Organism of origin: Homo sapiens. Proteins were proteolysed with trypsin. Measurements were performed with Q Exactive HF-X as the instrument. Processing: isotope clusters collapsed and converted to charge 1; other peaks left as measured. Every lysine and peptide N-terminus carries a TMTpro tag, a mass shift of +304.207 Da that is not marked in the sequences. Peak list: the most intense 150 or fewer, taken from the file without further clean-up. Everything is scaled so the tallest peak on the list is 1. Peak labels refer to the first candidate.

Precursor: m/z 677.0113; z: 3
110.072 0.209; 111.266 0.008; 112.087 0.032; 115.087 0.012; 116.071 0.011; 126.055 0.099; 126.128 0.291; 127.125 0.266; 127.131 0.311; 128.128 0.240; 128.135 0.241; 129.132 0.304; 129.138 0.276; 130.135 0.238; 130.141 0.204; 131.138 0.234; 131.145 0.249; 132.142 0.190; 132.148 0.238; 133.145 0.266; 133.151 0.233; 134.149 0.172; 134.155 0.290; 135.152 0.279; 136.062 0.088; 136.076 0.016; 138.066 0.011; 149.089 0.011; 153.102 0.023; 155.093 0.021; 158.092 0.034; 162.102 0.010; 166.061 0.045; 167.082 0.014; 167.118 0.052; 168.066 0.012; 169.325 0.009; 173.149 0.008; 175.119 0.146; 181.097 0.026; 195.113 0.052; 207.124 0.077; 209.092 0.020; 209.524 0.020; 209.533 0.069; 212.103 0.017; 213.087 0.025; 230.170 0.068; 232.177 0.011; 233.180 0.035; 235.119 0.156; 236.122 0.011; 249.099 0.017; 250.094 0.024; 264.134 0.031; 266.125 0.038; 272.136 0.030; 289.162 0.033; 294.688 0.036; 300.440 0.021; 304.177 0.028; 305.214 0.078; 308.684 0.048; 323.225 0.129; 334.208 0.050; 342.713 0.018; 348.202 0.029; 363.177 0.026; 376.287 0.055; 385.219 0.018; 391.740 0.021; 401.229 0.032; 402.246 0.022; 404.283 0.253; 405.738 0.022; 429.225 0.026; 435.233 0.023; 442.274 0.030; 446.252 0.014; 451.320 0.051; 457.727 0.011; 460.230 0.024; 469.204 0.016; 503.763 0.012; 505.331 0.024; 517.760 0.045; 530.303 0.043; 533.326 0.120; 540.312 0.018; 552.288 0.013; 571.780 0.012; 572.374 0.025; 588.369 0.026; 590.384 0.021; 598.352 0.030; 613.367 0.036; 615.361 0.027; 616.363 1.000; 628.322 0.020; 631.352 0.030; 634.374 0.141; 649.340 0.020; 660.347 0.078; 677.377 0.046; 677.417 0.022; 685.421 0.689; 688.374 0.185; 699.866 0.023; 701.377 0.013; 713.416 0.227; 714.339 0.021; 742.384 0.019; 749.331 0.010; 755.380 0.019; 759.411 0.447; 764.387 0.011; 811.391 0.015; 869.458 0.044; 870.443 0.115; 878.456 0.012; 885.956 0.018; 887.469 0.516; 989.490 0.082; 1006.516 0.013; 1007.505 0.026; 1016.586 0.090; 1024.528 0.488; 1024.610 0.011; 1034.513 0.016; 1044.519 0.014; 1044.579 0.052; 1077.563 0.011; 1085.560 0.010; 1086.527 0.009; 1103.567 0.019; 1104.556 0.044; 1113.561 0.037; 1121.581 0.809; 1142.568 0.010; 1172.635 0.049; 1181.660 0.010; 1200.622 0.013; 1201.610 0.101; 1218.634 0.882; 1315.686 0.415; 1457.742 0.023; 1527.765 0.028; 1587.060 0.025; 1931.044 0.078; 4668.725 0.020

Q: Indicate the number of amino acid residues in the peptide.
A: A total of 15 residues.

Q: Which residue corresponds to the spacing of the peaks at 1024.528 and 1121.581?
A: The gap equals 97.053 and corresponds to proline (P), which has a residue mass of 97.053.

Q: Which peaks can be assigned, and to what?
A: 175.119 y1 | 289.162 y2 | 402.246 y3 | 530.303 y4 | 631.352 y5 | 688.374 y6 | 759.411 y7 | 887.469 y8 | 1024.528 y9 | 1121.581 y10 | 1218.634 y11 | 1315.686 y12 | 404.283 b1 | 533.326 b2 | 714.339 b3 | 811.391 b4 | 571.780 b7 2+ | 158.092 y1-NH3 | 272.136 y2-NH3 | 385.219 y3-NH3 | 742.384 y7-NH3 | 869.458 y8-H2O | 870.443 y8-NH3 | 435.233 y8-H2O 2+ | 1006.516 y9-H2O | 1007.505 y9-NH3 | 503.763 y9-H2O 2+ | 1103.567 y10-H2O | 1104.556 y10-NH3 | 552.288 y10-H2O 2+ | 1200.622 y11-H2O | 1201.610 y11-NH3 | 649.340 y12-H2O 2+ | 699.866 y13-H3PO4 2+ | 1527.765 y14-H3PO4 | 764.387 y14-H3PO4 2+ | 616.363 b3-H3PO4 | 713.416 b4-H3PO4 | 1044.579 b7-H3PO4 | 1172.635 b8-H3PO4 | 701.377 b11-H3PO4 2+ | 376.287 a1 | 505.331 a2 | 167.118 int PP-CO | 195.113 int PP | 207.124 int PH-CO | 235.119 int PH | 266.125 int HQ | 363.177 int PHQ | 429.225 int PPPH | 460.230 int PPHQ | 628.322 int PPPHQA | 110.072 immonium H | 112.087 immonium R-NH3 | 305.214 whole tag | 126.128 reporter ion | 127.125 reporter ion | 127.131 reporter ion | 128.128 reporter ion | 128.135 reporter ion | 129.132 reporter ion | 129.138 reporter ion | 130.135 reporter ion | 130.141 reporter ion | 131.138 reporter ion | 131.145 reporter ion | 132.142 reporter ion | 132.148 reporter ion | 133.145 reporter ion | 133.151 reporter ion | 134.149 reporter ion | 134.155 reporter ion | 135.152 reporter ion | 236.122 int PH M+1

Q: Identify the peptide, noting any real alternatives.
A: VET[+79.9663]PPPHQAGTQLNR
Posterior probability: 0.99
Other contenders: none

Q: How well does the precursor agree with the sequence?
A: We calculate m/z 677.0111, so the error is +0.3 ppm.

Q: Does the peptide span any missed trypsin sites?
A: Missed cleavages: none.